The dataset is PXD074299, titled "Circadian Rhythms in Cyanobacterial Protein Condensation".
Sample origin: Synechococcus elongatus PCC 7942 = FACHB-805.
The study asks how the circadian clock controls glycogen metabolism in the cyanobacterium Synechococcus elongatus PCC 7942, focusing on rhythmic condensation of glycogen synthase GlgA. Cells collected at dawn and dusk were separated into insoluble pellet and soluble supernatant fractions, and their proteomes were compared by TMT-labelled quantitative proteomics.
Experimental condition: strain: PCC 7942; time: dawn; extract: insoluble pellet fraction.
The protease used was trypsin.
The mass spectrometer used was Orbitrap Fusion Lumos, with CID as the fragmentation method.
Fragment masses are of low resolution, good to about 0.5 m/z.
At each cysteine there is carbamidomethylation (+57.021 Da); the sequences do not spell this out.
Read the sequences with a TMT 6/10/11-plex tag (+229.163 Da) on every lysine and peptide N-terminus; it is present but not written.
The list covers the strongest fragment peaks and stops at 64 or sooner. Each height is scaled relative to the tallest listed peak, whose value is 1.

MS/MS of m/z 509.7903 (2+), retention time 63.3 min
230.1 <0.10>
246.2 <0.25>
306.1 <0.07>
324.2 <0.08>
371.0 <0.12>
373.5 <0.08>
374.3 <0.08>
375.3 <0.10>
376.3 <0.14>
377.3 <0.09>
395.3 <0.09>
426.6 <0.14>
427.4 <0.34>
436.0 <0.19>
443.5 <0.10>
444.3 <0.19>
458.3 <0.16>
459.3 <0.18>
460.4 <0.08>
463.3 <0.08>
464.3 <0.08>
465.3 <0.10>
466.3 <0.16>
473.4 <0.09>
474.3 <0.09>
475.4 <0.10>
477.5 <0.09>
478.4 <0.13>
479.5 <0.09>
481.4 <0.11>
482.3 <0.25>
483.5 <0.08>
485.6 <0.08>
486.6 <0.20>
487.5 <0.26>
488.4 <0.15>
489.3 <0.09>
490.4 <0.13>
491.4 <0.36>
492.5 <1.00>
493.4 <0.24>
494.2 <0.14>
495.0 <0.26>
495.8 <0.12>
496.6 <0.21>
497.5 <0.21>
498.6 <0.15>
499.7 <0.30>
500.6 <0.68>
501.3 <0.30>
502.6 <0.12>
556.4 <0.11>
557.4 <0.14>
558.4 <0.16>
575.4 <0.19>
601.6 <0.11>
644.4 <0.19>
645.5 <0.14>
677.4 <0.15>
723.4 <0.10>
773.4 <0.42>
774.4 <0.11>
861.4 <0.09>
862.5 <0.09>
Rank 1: VDSLEAR
How sure: fairly confident, 95%
Modifications: only the fixed ones | Elemental formula: C40[13C]4H76N11[15N]O15 | Explained intensity: 19% | Cleavages seen: 3 of 6 | Precursor neutral mass: 1017.566 Da | Residues the ladder does not order: V1-D2, S3-L4, A6-R7
Interpreted peaks:
y2 246.2
y3 375.3
y5 575.4
b2 444.3
b4 644.4
b5 773.4
p-H2O²⁺ 500.6
b5 isotope 774.4